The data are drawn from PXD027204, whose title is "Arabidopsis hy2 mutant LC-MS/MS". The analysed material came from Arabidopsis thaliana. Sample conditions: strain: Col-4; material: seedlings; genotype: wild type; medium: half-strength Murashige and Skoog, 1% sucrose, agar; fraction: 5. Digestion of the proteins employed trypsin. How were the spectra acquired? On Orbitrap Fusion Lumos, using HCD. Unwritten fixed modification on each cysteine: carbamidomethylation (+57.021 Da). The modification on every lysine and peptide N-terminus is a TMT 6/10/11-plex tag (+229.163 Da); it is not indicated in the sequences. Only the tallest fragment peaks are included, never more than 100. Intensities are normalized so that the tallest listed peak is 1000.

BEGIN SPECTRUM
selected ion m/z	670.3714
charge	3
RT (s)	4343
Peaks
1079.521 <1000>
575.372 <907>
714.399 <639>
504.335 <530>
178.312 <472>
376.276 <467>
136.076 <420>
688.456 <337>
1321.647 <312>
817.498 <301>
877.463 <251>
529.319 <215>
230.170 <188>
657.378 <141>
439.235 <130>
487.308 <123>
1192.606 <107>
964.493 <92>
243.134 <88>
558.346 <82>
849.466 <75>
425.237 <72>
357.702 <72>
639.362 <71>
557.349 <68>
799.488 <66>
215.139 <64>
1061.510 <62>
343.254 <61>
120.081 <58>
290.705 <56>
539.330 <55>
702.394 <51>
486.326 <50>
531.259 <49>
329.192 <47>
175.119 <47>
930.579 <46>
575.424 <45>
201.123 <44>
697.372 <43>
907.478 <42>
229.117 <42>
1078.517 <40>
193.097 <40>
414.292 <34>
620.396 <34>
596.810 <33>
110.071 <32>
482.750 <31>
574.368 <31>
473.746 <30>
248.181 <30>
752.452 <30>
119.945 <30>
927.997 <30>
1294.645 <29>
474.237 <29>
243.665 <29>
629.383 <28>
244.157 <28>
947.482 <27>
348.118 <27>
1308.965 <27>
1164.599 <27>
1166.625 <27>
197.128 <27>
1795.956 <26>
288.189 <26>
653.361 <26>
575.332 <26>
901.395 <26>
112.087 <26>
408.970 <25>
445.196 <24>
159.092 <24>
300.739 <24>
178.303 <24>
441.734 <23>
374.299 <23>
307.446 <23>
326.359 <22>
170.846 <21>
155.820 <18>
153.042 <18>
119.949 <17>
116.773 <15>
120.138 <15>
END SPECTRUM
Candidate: LADQGYSDIEIAQK
Confidence: almost certain
Elemental formula: C83[13C]8H147N19[15N]2O29
Intensity explained: 75%
Backbone bonds with an ion: 13 of 13
Order taken from the database: none
Assignments:
136.076 → imm(Y)
201.123 → internal DI-28
215.139 → internal IE-28
229.117 → internal DI
230.170 → cleaved tag
243.134 → internal IE
244.157 → y2-17^2
288.189 → y3^2
343.254 → b1
376.276 → y1
414.292 → b2
445.196 → internal SDIE
486.326 → y2-18
487.308 → y2-17
504.335 → y2
529.319 → b3
558.346 → y3-17
575.372 → y3
629.383 → a4
639.362 → b4-18
657.378 → b4
688.456 → y4
697.372 → b5-17
714.399 → b5
799.488 → y5-18
817.498 → y5
849.466 → a6
877.463 → b6
930.579 → y6
964.493 → b7
1061.510 → b8-18
1079.521 → b8
1192.606 → b9
1321.647 → b10